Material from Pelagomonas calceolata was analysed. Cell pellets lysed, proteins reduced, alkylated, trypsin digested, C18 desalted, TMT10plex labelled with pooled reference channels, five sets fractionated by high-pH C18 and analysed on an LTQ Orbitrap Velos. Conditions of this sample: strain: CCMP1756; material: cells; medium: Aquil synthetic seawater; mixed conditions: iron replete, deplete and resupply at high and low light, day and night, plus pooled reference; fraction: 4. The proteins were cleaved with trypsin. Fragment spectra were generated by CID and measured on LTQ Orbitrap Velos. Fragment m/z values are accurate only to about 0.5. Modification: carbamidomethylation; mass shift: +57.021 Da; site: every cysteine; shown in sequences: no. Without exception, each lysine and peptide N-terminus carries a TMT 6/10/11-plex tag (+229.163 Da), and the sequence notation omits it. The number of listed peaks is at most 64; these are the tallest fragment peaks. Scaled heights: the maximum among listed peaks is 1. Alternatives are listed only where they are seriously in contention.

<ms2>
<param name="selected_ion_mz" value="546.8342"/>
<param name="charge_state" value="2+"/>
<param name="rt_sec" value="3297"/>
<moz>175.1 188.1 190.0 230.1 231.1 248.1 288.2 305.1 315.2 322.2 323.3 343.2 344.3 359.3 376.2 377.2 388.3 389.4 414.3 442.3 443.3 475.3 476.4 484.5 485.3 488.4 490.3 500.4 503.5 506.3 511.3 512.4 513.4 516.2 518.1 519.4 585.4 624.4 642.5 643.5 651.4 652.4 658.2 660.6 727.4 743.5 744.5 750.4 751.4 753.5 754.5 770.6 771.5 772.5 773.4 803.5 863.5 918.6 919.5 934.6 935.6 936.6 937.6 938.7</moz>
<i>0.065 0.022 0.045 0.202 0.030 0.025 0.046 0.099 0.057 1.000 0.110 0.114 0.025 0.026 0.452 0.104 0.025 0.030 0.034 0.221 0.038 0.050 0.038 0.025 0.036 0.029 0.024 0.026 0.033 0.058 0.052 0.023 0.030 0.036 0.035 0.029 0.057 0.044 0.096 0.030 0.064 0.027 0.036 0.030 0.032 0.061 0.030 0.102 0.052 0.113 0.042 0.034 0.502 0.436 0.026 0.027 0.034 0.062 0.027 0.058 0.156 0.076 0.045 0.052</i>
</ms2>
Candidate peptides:
1) LVSELFR (0.85)
Mods: only the fixed ones
Elemental formula: C48[13C]4H86N11[15N]O13
Calculated mass: 1091.6542 Da
Share of listed intensity explained: 48%
Cleavages seen: 4 of 6
Protein's organism: Pelagomonas calceolata
Ion assignments:
175.1  y1
322.2  y2
651.4  y5
750.4  y6
343.2  b1
442.3  b2
771.5  b5
918.6  b6
305.1  y2-NH3
511.3  b3-H2O
753.5  b5-H2O
315.2  a1
414.3  a2
743.5  a5
443.3  b2 iso1
652.4  y5 iso1
751.4  y6 iso1
754.5  b5-H2O iso1
919.5  b6 iso1